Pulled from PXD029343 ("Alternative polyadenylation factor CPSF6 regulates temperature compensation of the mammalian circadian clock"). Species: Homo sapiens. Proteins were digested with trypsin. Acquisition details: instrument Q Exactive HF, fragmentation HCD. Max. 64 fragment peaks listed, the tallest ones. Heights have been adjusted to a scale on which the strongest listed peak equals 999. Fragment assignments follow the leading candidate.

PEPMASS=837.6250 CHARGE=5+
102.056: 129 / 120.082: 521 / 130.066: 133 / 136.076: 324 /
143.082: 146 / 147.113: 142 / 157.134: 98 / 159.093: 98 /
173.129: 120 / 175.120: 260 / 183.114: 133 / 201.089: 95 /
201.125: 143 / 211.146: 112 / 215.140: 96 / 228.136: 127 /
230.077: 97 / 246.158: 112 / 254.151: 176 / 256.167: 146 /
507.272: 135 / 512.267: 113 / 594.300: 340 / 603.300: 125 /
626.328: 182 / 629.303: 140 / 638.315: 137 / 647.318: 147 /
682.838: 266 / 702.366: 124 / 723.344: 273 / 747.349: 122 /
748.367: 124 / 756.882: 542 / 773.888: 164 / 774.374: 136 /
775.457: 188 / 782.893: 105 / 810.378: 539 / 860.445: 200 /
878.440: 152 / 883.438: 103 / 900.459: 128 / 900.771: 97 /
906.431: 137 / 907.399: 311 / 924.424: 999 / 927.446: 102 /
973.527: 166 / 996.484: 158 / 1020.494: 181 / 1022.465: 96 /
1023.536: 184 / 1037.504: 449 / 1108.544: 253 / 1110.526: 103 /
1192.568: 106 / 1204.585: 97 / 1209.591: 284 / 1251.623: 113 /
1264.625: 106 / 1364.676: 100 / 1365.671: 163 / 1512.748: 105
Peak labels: y1 (175.12) | y2 (246.16) | y4 (507.27) | y5 (594.30) | y6 (723.34) | y7 (810.38) | y8 (924.42) | y9 (1037.50) | y10 (1108.54) | y11 (1209.59) | b2 (143.08) | b3 (256.17) | b8 (775.46) | b10 (1023.54) | b10^2 (512.27) | b12^2 (626.33) | b14 (1512.75) | b14^2 (756.88) | b36^3 (1264.63) | y8-NH3 (907.40) | y11-NH3 (1192.57) | b14-NH3^2 (748.37) | internal VT-CO (173.13) | internal VT-H2O (183.11) | internal VT (201.13) | internal LP (211.15) | internal NL (228.14) | internal DN (230.08) | imm E (102.06) | imm F (120.08)
Interpretation: AALPSHVVTM(+15.99)LDNFPTNLHPM(+15.99)SQLSAAVTALNSESNFAR
Match confidence: 90%
Mods: oxidation on M10 and oxidation on M21 | Precursor mass error: +10.0 ppm | Explained intensity: 61% | Bond coverage: 17 of 38 | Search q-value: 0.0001